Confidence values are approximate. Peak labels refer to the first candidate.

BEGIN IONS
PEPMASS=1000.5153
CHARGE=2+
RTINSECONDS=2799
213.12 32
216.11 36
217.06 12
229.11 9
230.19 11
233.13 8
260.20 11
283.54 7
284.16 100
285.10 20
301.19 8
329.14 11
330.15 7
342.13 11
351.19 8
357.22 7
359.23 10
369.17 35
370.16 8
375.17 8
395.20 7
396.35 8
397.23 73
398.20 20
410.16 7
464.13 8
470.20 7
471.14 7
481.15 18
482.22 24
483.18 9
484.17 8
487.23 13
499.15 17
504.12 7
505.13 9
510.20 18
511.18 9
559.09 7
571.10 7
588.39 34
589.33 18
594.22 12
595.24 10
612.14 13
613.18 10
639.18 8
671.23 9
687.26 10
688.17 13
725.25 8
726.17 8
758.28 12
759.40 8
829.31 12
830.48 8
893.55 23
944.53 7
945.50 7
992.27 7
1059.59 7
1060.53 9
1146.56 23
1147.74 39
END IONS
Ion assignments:
b_2 216.11
y_5 588.39
b_5-NH3 482.22
y_11 1146.56
b_5-H2O 481.15
b_5 499.15
b_6 612.14
y_4 487.23
b_6-H2O 594.22
y_7 758.28
y_8 829.31
y_2 260.20
y_3-NH3 342.13
y_6 687.26
y_3 359.23
b_5-NH3 13C 483.18
b_7 725.25
y_9 944.53
y_4-NH3 470.20
y_10 1059.59
b_4-H2O 410.16
Potential peptides: {"SQPDALIESDDAAVTQVIK": "99%"}
Mods: none
Monoisotopic mass: 1999.0110 Da
Explained intensity: 31%
Bonds covered: 14 of 18
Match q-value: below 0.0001
Organism: Bacillus subtilis
Residues whose order the peaks leave open: S1-Q2, P3-A5, I18-K19

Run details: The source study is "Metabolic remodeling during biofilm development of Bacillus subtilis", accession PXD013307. Material from Bacillus subtilis subsp. subtilis NCIB 3610 = ATCC 6051 = DSM 10 was analysed. The sample: strain: NCIB 3610; material: pellicle biofilm cells; time: 32 h. The proteins had been digested by trypsin. Fragmentation: HCD. Low-resolution MS/MS; allow 0.5 m/z on fragment masses.